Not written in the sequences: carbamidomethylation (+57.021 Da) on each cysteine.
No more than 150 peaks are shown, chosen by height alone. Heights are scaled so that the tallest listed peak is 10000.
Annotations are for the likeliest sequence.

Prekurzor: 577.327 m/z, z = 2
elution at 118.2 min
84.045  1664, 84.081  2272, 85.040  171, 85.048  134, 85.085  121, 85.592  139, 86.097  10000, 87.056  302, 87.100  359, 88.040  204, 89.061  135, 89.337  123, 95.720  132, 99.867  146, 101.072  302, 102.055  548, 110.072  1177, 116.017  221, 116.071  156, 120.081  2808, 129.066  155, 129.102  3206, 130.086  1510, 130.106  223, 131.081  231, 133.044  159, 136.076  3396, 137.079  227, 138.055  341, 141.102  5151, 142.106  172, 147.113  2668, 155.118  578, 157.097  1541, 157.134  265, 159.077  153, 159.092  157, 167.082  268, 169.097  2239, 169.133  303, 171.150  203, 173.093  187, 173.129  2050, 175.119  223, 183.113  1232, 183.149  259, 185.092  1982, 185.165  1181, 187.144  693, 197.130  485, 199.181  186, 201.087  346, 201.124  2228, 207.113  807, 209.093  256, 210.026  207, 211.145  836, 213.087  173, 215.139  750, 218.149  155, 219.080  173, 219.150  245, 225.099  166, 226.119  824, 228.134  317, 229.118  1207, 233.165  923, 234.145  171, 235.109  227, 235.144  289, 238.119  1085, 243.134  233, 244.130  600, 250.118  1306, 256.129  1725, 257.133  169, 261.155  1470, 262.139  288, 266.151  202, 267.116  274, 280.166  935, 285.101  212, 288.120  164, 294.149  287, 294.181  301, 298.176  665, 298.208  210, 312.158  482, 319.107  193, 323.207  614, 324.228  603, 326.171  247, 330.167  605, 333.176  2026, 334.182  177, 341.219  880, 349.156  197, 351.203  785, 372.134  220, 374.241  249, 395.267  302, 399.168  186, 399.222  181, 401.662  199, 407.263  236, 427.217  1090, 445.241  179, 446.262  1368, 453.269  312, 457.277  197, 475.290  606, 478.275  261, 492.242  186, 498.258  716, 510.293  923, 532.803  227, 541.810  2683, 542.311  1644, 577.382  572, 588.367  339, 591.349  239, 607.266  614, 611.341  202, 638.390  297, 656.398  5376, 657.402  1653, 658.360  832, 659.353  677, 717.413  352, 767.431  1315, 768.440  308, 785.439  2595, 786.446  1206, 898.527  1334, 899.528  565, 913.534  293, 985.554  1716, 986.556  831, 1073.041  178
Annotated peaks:
- y1, 147.11
- y2, 262.14
- y3, 333.18
- y4, 446.26
- y6, 656.40
- y7, 785.44
- y8, 898.53
- y9, 985.55
- y10 2+, 541.81
- b2, 169.10
- b3, 256.13
- b5, 498.26
- y1-H2O, 129.10
- y1-NH3, 130.09
- y2-H2O, 244.13
- y6-H2O, 638.39
- y7-H2O, 767.43
- y10-H2O 2+, 532.80
- b3-H2O, 238.12
- b4-H2O, 351.20
- a2, 141.10
- a3, 228.13
- internal-PS-CO, 157.10
- internal-PS-H2O, 167.08
- internal-SI-CO, 173.13
- internal-SI-H2O, 183.11
- internal-PL-CO, 183.15
- internal-PS, 185.09
- internal-SI, 201.12
- internal-PL, 211.15
- internal-IE-CO, 215.14
- internal-IE, 243.13
- internal-PSI-H2O, 280.17
- internal-PSI, 298.18
- internal-PLI, 324.23
- internal-PLIA, 395.27
- internal-PSIE, 427.22
- internal-IEPL, 453.27
- internal-PLIAD, 510.29
- immonium E-H2O, 84.05
- immonium K-NH3, 84.08
- immonium L/I, 86.10
- immonium D, 88.04
- immonium E, 102.06
- immonium E-H2O iso1, 85.05
- immonium K-NH3 iso1, 85.09
- immonium L/I iso1, 87.10
- y1-H2O iso1, 130.11
- a2 iso1, 142.11
- b3 iso1, 257.13
- y3 iso1, 334.18
- y10 2+ iso1, 542.31
- y6 iso1, 657.40
- y7-H2O iso1, 768.44
- y7 iso1, 786.45
- y8 iso1, 899.53
- y9 iso1, 986.56
Leading candidate: APSIEPLIADK
Probability correct: 99%
Chemical formula: C52H88N12O17 | Calculated mass: 1152.6390 Da | Matched intensity: 68% | Backbone bonds with an ion: 9 of 10 | Protein: site-specific DNA-methyltransferase (adenine-specific) (F7218_03095, A0A7K1NZM0) | Taxon: Helicobacter pylori
Looks chimeric with: LDTIM(+15.99)HSPVEITINK, charge 3, m/z 576.31; its peaks: b2 229.12, y2 261.16, b3 330.17, y3 374.24, y4 475.29, y6 717.41, y8 913.53

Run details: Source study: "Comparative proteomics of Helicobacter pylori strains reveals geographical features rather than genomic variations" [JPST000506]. Sample details: organism: Helicobacter pylori. enzyme=trypsin.